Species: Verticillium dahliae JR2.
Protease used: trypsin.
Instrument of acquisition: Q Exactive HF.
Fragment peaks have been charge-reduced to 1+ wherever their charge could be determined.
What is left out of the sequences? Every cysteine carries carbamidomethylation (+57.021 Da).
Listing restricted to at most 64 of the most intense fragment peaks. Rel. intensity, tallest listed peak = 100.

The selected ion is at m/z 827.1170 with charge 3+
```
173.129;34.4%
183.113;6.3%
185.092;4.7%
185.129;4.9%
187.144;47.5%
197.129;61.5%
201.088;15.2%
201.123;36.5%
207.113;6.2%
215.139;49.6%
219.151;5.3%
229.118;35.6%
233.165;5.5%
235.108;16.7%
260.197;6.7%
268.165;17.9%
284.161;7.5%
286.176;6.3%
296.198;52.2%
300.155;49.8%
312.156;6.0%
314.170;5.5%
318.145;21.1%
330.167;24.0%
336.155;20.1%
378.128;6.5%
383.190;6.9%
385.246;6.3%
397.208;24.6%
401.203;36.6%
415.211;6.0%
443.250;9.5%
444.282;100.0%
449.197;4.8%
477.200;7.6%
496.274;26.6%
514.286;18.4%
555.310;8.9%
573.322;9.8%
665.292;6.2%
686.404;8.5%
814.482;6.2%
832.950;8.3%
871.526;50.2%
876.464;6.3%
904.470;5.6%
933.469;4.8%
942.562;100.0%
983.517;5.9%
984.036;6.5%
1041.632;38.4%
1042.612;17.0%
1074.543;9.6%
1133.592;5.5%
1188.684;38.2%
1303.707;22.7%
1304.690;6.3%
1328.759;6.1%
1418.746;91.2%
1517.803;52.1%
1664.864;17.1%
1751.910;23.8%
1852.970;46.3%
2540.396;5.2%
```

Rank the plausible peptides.
ITVEAITSFVDDFVAGKIEPSIK (prob. 0.99)

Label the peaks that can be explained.
444.28: y_4, 942.56: y_9, 1418.75: y_13, 197.13: b_2-H2O, 296.20: b_3-H2O, 1517.80: y_14, 871.53: y_8, 300.16: internal VEA, 215.14: b_2, 187.14: a_2, 1852.97: y_17, 1041.63: y_10, 1188.68: y_11, 401.20: internal TVEA, 201.12: internal TV, 229.12: internal VE, 173.13: internal TV-CO, 496.27: b_5-H2O, 330.17: internal TVE, 1751.91: y_16, 1303.71: y_12, 318.15: internal TSF-H2O, 336.16: internal TSF, 514.29: b_5, 268.17: internal AIT-H2O, 1664.86: y_15, 235.11: internal SF, 201.09: internal EA, 573.32: y_5, 443.25: b_4, 555.31: y_5-H2O, 686.40: y_6, 832.95: y_15²⁺, 477.20: internal FVDD, 260.20: y_2, 378.13: internal DDF, 183.11: internal TV-H2O, 286.18: internal AIT, 876.46: y_16²⁺, 207.11: internal SF-CO, 312.16: internal TVE-H2O, 983.52: y_18²⁺, 314.17: internal EAI, 185.13: internal AI, 185.09: internal PS

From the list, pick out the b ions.
b2, b4 and b5.

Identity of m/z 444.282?
mz=444.282; ion=y_4; description=the last 4 residues (PSIK), charge 1+